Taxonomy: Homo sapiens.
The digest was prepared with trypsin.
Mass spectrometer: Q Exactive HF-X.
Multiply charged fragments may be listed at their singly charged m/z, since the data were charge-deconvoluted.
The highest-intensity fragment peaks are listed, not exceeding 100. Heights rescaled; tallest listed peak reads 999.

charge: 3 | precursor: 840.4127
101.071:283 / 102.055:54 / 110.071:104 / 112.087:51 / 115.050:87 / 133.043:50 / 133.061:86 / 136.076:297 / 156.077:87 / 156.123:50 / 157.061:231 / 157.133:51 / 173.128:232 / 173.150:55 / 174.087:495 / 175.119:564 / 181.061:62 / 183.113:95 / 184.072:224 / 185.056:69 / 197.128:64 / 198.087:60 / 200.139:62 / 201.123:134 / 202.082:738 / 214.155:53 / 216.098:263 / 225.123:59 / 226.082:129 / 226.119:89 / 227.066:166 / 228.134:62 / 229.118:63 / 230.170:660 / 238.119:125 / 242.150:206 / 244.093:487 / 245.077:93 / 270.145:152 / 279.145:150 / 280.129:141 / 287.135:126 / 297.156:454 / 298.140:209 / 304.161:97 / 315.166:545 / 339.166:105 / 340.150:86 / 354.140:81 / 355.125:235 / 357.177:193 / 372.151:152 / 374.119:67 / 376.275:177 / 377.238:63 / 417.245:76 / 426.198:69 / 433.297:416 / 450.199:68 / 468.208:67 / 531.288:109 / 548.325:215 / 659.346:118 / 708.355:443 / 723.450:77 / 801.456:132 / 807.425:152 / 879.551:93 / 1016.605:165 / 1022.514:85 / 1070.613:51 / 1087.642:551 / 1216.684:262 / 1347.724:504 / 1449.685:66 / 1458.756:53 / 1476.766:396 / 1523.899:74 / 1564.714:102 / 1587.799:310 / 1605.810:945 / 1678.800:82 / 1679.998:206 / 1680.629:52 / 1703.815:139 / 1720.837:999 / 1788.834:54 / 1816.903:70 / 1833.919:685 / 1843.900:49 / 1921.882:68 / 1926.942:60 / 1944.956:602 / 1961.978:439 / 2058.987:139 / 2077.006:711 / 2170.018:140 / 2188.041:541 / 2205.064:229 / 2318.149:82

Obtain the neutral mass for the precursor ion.
Subtract 1.00728 from the m/z and multiply the result by 3: 2518.216 Da.

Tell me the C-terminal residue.
R, that is, arginine.

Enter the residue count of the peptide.
19 amino acid residues.

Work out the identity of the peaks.
101.07 is imm(Q), 102.06 is imm(E), 112.09 is imm(R-NH3), 173.13 is internal-SL-CO, 174.09 is a2, 175.12 is y1, 183.11 is internal-SL-H2O, 184.07 is b2-H2O, 185.06 is b2-NH3, 200.14 is internal-NL-CO, 201.12 is internal-SL, 202.08 is b2, 214.16 is internal-LQ-CO, 216.10 is internal-QD-CO, 227.07 is internal-DE-H2O, 228.13 is internal-NL, 229.12 is internal-LD, 230.17 is whole tag, 242.15 is internal-LQ, 244.09 is internal-QD, 245.08 is internal-DE, 287.14 is y2-NH3, 297.16 is b3-H2O, 298.14 is b3-NH3, 304.16 is y2, 315.17 is b3, 357.18 is internal-LQD, 372.15 is internal-QDQ, 374.12 is internal-DEE, 417.25 is y3, 426.20 is b4-NH3, 531.29 is y4, 659.35 is y5, 1016.61 is y6, 1070.61 is y7-NH3, 1087.64 is y7, 1216.68 is y8, 1347.72 is y9, 1458.76 is y10-H2O, 1476.77 is y10, 1587.80 is y11-H2O, 1605.81 is y11, 1703.82 is y12-NH3, 1720.84 is y12, 1816.90 is y13-NH3, 1833.92 is y13, 1944.96 is y14-NH3, 1961.98 is y14, 2058.99 is y15-H2O, 2077.01 is y15, 2188.04 is y16-NH3, 2205.06 is y16, 2318.15 is y17

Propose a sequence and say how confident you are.
NSLQDQLDEEMEAK(+229.16)QNLER
Match confidence: high
Alternative assignments: none close

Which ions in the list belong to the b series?
b2 and b3.

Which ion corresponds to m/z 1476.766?
m/z 1476.766 is y10: the last 10 residues (EMEAKQNLER), charge 1+.